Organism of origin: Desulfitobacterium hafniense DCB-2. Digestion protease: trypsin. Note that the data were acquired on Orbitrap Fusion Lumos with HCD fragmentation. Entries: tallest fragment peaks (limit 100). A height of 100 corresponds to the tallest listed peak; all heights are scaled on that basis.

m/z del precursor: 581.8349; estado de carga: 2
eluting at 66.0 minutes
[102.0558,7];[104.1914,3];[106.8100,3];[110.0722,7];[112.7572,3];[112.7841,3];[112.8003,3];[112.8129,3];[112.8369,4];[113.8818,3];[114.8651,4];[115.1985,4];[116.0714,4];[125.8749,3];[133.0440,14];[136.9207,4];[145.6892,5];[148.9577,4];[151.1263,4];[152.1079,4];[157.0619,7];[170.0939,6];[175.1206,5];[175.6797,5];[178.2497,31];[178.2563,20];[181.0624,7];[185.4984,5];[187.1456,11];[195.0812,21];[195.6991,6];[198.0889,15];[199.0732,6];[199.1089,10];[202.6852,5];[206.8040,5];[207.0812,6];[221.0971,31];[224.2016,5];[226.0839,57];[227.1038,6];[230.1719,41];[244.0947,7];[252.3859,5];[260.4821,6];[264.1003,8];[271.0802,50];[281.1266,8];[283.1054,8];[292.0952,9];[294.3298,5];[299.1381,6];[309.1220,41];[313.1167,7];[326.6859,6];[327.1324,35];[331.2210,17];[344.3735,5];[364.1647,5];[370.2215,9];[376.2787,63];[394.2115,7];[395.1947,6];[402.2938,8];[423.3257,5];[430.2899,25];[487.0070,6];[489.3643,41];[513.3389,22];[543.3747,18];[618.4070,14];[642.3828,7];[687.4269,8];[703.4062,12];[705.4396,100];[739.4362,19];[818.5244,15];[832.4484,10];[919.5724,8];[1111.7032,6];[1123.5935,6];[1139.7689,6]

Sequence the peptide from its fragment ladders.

Precursor (2+) at m/z 581.8349: neutral mass 1161.655 Da.

The y ladder begins at 19.018 (water plus a proton) and is read from the C-terminus:
y1 376.2787: +357.2609 = K(+229.16)
y2 489.3643: +113.0856 = L/I
y3 618.4070: +129.0427 = E
y4 705.4396: +87.0326 = S
y5 818.5244: +113.0848 = L/I
y6 919.5724: +101.0480 = T
Gap from the last y ion to MH+: 243.09 = possibly D + Q, or E + N, or G + W (order not shown)

From these steps alone: <gap 243.09>TLSELK(+229.16). Mass does not tell L from I, so L stands for either.

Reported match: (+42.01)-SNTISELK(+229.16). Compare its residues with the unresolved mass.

Gap 243.09 -> (+42.01)-SN (243.086)
The peptide's calculated mass is 1161.644 Da.

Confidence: 99%
Fragment annotation: [(102.0558, "a1"), (226.0839, "b2-H2O"), (230.1719, "intact tag"), (244.0947, "b2"), (327.1324, "b3-H2O"), (376.2787, "y1"), (489.3643, "y2"), (618.4070, "y3"), (687.4269, "y4-H2O"), (705.4396, "y4"), (818.5244, "y5"), (919.5724, "y6")]